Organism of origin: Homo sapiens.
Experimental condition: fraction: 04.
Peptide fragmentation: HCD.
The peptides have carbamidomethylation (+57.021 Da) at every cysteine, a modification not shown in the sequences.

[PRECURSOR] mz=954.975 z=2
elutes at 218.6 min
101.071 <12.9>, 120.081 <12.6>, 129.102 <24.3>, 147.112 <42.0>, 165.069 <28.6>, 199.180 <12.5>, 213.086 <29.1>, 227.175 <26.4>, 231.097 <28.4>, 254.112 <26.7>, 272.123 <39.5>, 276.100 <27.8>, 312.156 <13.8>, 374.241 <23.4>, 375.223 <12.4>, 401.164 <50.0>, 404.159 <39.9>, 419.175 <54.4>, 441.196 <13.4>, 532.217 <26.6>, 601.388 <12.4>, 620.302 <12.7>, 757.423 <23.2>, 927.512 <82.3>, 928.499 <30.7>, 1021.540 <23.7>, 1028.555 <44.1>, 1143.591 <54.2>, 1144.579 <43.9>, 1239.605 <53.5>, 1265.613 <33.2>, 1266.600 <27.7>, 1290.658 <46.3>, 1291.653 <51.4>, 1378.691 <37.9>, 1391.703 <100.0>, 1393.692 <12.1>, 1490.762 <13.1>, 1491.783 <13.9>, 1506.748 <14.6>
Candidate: STTEVTFDTPDLDINLK (confidence 99%)
Modified residues: none
Backbone bonds with an ion: 8 of 16
Protein: Integrin alpha-6 (ITGA6, P23229)
Location: 795-811
Protein's organism: Homo sapiens
Neutral mass: 1907.935 Da
Order taken from the database: S1-E4, P10-I14, N15-L16
Peak labels: immonium F = 120.081, y1-H2O = 129.102, y1 = 147.112, PD internal = 213.086, TE internal = 231.097, b3-H2O = 272.123, y3 = 374.241, b4-H2O = 401.164, b4 = 419.175, PDLD internal = 441.196, y8 = 927.512, y9 = 1028.555, y10 = 1143.591, y11 = 1290.658, y11 M+1 = 1291.653, y12 = 1391.703, y13 = 1490.762